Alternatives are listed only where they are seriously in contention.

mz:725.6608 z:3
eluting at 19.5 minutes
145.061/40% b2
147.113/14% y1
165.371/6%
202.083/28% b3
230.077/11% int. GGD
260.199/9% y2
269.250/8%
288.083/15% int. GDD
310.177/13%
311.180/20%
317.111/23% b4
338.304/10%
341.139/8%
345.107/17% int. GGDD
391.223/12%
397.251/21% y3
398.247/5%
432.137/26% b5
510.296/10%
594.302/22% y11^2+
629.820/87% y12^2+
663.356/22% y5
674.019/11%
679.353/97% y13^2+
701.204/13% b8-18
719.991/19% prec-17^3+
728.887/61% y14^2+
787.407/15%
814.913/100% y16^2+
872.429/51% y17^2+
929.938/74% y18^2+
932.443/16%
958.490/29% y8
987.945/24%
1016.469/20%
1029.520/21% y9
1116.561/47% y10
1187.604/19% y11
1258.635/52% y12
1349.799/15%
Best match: SGGDDDGDVVAASASAHHEHIK, 0.99
Modified residues: none
Chemical formula: C88H135N29O36
Theoretical neutral mass: 2173.9625 Da
Explained intensity: 83%
Observed mass: 2173.961 Da
Stretches of unproven order: S1-G2, G7-D8, S15-H17, H18-E19

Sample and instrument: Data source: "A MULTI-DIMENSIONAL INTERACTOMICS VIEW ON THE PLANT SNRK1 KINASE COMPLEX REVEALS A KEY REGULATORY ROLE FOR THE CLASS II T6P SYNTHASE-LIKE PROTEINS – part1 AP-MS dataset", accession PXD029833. Material from Arabidopsis thaliana was analysed. The protein sample was treated with trypsin for digestion.